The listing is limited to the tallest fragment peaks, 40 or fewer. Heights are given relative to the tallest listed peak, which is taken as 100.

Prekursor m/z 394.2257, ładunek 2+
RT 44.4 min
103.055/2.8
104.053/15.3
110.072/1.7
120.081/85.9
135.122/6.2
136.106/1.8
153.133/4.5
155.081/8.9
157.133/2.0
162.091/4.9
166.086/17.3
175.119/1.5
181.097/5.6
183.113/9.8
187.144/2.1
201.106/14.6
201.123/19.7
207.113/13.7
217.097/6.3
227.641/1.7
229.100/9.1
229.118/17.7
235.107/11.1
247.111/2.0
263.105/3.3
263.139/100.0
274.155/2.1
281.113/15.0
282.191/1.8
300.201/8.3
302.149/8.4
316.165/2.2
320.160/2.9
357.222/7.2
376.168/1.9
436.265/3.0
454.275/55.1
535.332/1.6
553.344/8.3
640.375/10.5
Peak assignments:
120.081  immonium F
454.275  y4
207.113  a2
235.107  b2
640.375  y6
155.081  internal-PG
302.149  internal-PGF
300.201  y2
553.344  y5
357.222  y3
217.097  b2-H2O
135.122  y1-H2O
153.133  y1
436.265  y4-H2O
316.165  b3-H2O
282.191  y2-H2O
136.106  y1-NH3
227.641  y4^2
Proposed peptide: FSVPGFK(+6) [0.99]
Mods: a heavy SILAC label on K7
Mass error: -0.4 ppm
Share of listed intensity explained: 49%
Bond coverage: 6 of 6
Source protein: AHNAK nucleoprotein (Ahnak, E9Q616)
Species: Mus musculus

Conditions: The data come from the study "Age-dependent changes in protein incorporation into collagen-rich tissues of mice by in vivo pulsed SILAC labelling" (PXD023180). The specimen is from Mus musculus. Conditions of this sample: treatment: pulsed SILAC heavy lysine diet. The protease here was trypsin. Fragmentation technique: HCD.